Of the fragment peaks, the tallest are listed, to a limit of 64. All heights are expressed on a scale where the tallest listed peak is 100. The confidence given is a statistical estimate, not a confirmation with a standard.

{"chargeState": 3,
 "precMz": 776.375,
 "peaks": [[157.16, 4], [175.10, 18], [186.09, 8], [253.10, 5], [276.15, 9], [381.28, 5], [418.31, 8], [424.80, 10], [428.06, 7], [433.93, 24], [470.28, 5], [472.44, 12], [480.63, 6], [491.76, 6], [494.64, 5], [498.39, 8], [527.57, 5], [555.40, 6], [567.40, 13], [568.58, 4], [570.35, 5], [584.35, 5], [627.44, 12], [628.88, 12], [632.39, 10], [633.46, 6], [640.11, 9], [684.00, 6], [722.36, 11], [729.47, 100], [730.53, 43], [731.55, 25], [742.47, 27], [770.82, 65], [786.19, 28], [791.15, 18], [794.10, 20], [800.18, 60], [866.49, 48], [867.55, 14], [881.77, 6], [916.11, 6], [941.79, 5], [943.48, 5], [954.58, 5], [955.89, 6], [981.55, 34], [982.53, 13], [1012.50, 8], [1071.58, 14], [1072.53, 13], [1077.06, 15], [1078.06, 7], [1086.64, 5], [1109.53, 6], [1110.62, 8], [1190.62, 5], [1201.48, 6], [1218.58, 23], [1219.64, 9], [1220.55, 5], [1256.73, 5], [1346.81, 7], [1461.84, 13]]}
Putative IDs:
* RINNEDNSQFKDHPTLNER | 0.99
Elemental formula: C96H151N33O35
Calculated monoisotopic mass: 2326.1050 Da
Intensity explained: 71%
From protein: Serine/threonine-protein kinase tousled-like 1 (TLK1, Q9UKI8)
Organism: Homo sapiens
Measured neutral mass: 2326.103 Da
Matched peaks: 729.47 is y6+, 770.82 is precursor-H2O+++, 800.18 is b13++, 866.49 is y7+, 730.53 is y6+ 13C, 981.55 is y8+, 742.47 is b6+, 433.93 is y7++, 1218.58 is b10+, 175.10 is y1+, 791.15 is b13-H2O++, 1077.06 is b18++ or y18-H2O++, 867.55 is y7+ 13C, 1071.58 is b9+, 982.53 is y8+ 13C, 1461.84 is b12+, 628.88 is y10++, 627.44 is b5+, 472.44 is b8++, 722.36 is b12-H2O++, 632.39 is y5+, 1219.64 is b10+ 13C, 418.31 is y3+, 498.39 is b4+, 1012.50 is b17++, 1346.81 is b11+, 684.00 is y11-H2O++, 555.40 is y9++, 1109.53 is y9+, 943.48 is b8+, 1256.73 is y10+, 157.16 is y1-H2O+

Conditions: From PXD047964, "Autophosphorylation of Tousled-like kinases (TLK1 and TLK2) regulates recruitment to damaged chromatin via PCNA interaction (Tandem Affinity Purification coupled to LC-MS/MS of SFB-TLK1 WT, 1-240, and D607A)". Sampled organism(s): Homo sapiens. Sample details: strain: HEK293T; material: cells; treatment: tandem affinity purification with SFB-TLK1 bait; extract: streptavidin and S-protein affinity purified complexes. Proteolytic enzyme: trypsin. Spectra were acquired on Orbitrap Fusion Lumos. The fragment scans are low resolution (about ±0.5 m/z).